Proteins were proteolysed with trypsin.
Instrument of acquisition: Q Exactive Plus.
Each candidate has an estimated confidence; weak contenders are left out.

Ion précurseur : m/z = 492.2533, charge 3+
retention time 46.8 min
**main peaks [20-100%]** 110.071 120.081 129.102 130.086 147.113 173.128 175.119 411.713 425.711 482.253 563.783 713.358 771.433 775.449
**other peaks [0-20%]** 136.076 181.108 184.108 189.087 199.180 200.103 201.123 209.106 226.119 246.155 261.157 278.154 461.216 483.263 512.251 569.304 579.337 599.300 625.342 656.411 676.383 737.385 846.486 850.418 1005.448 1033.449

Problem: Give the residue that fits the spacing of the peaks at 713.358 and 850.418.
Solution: The observed gap, 137.060, agrees with the residue mass of histidine (H), 137.059.

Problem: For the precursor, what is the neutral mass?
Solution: The expression (m/z − 1.00728) × 3 evaluates to 1473.738 Da.

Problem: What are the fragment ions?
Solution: 147.113 y1 | 278.154 y2 | 512.251 y4 | 625.342 y5 | 201.123 b2 | 569.304 b5 | 713.358 b7 | 850.418 b8 | 425.711 b8^2 | 482.253 b9^2 | 563.783 b10^2 | 599.300 b11^2 | 129.102 y1-H2O | 130.086 y1-NH3 | 173.128 a2 | 110.071 imm H | 136.076 imm Y

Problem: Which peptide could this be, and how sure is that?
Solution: VTRPDSGHLYAMK
Reliability: very strong, 99%
Could also be: none close

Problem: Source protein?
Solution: Ribosomal protein S6 kinase alpha-1 (Rps6ka1, P18653), residues 82 to 94.

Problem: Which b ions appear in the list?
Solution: b2, b5, b7, b8, b9, b10 and b11.